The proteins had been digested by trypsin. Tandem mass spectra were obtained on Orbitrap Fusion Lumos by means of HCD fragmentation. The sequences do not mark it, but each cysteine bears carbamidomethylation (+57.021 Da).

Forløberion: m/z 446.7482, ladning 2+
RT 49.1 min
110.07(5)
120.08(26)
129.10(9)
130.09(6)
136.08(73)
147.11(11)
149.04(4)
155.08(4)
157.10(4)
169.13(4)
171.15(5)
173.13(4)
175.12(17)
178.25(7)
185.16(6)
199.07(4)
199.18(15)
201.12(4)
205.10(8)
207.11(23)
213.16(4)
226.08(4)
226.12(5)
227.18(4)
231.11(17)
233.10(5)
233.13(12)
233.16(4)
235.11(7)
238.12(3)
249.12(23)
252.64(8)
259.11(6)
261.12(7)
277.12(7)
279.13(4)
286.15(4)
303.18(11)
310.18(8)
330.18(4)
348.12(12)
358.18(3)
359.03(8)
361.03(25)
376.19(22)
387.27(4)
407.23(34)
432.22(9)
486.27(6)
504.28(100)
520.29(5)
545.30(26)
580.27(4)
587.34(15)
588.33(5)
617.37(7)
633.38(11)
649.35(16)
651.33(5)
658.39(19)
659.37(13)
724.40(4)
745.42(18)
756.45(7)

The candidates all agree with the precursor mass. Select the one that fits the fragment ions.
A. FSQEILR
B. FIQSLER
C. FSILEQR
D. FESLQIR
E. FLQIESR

(C)
Matched b and y ions stand at 4 for A, 4 for B, 7 for C, 3 for D and 4 for E.

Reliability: 99%
Fragment matches: 120.08 = immonium F, 175.12 = y1, 207.11 = a2, 235.11 = b2, 286.15 = y2-NH3, 303.18 = y2, 330.18 = b3-H2O, 432.22 = y3, 545.30 = y4, 658.39 = y5, 745.42 = y6